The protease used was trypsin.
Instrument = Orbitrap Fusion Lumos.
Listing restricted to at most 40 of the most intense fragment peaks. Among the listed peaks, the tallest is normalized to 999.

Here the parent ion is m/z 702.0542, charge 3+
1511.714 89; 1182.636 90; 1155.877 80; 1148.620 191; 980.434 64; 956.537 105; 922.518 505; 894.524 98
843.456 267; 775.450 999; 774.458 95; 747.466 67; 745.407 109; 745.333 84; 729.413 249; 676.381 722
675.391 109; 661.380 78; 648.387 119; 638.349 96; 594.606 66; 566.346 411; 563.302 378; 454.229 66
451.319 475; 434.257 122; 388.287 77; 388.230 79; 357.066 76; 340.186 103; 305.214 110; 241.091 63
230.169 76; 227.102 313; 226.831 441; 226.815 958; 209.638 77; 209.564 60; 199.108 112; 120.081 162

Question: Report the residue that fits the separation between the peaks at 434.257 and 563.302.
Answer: The residue matching the gap of 129.045 is glutamine (Q) with deamidation, residue mass 129.043.

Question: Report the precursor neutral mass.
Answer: 2103.141 Da, the result of (m/z minus 1.00728) times 3.

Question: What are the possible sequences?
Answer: [+304.2071]-EQ[+0.9840]IVFPEINYDK[+304.2071] (confidence 99%)

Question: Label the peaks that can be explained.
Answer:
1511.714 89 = n/a; 1182.636 90 = y7; 1155.877 80 = n/a; 1148.620 191 = b7; 980.434 64 = n/a; 956.537 105 = y5; 922.518 505 = b5; 894.524 98 = a5
843.456 267 = y4; 775.450 999 = b4; 774.458 95 = n/a; 747.466 67 = n/a; 745.407 109 = n/a; 745.333 84 = n/a; 729.413 249 = y3; 676.381 722 = b3
675.391 109 = n/a; 661.380 78 = n/a; 648.387 119 = a3; 638.349 96 = n/a; 594.606 66 = n/a; 566.346 411 = y2; 563.302 378 = b2; 454.229 66 = internal PEIN
451.319 475 = y1; 434.257 122 = b1; 388.287 77 = n/a; 388.230 79 = n/a; 357.066 76 = n/a; 340.186 103 = internal PEI; 305.214 110 = cleaved tag; 241.091 63 = n/a
230.169 76 = n/a; 227.102 313 = internal PE; 226.831 441 = n/a; 226.815 958 = n/a; 209.638 77 = n/a; 209.564 60 = n/a; 199.108 112 = internal PE-CO; 120.081 162 = F immonium

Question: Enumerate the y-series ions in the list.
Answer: y1, y2, y3, y4, y5 and y7.

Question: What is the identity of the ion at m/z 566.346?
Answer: m/z 566.346 corresponds to y2, i.e. the last 2 residues (DK), charge 1+.